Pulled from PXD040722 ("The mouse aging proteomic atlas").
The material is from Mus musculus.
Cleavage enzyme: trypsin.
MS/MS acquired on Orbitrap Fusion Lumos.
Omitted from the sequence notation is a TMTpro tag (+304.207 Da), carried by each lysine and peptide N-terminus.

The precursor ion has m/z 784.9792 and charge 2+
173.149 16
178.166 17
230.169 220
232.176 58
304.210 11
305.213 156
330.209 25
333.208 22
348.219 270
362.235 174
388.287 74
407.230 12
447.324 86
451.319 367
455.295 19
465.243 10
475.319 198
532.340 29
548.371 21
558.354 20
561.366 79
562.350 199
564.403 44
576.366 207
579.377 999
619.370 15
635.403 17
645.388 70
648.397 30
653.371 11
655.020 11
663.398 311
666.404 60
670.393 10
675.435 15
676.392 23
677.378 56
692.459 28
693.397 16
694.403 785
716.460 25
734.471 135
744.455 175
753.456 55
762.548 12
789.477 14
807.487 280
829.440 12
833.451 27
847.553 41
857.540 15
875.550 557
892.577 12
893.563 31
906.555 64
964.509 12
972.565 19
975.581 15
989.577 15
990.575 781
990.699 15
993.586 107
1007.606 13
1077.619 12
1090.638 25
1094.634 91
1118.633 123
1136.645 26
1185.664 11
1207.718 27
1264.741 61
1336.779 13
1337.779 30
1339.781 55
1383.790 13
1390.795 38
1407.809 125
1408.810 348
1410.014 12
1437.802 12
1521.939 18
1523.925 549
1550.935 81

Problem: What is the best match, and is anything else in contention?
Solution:
- GLTSVIN[Deamidated]QK: 0.99

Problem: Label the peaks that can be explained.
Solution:
tag ion: 305.213
b1+: 362.235
a2+: 447.324
y1+: 451.319
b2+: 475.319
a3+: 548.371
b3-H2O+: 558.354
y2-H2O+: 561.366
y2-NH3+: 562.350
b3+: 576.366
y2+: 579.377
a4+: 635.403
b4-H2O+: 645.388
b4+: 663.398
y3-H2O+: 676.392
y3-NH3+: 677.378
y3+: 694.403
b5-H2O+: 744.455
y4-H2O+: 789.477
y4+: 807.487
a6+: 847.553
b6-H2O+: 857.540
b6+: 875.550
y5+: 906.555
b7-H2O+: 972.565
y6-H2O+: 975.581
b7+: 990.575
y6+: 993.586
a8+: 1090.638
y7+: 1094.634
b8+: 1118.633
y8+: 1207.718